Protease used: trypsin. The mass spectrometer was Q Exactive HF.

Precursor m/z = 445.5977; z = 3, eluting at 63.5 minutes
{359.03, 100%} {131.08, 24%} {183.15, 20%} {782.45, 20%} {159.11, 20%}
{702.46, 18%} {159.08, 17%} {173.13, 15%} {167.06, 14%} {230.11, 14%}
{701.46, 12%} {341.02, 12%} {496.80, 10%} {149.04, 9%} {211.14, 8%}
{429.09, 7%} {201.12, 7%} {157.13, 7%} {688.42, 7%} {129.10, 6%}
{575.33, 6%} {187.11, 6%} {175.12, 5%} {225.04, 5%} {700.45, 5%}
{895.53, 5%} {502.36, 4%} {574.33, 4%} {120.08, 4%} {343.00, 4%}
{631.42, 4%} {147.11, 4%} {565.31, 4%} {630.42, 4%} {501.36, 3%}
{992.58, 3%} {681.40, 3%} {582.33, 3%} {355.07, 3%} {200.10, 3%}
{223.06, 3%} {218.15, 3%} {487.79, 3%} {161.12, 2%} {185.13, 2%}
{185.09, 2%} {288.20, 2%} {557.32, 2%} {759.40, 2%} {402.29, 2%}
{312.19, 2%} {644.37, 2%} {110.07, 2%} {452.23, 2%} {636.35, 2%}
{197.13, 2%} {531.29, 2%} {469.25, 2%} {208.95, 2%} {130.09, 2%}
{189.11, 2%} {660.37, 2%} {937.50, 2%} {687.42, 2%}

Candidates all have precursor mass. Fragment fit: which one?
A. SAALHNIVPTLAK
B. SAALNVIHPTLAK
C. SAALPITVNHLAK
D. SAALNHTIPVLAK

SAALPITVNHLAK, candidate C. b and y ions matched in the spectrum: 6 for A, 6 for B, 10 for C and 6 for D.

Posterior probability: 0.99
Annotation: {"Imm-H": 110.07, "y1-H2O": 129.10, "y1-NH3": 130.09, "a2": 131.08, "y1": 147.11, "b2": 159.08, "y2-NH3": 201.12, "y2": 218.15, "b3": 230.11, "PIT internal": 312.19, "TVNH internal": 452.23, "y9-H2O^2": 487.79, "y9^2": 496.80, "y5-NH3": 565.31, "y5": 582.33, "y6": 681.40, "y7": 782.45, "y8": 895.53, "y9": 992.58}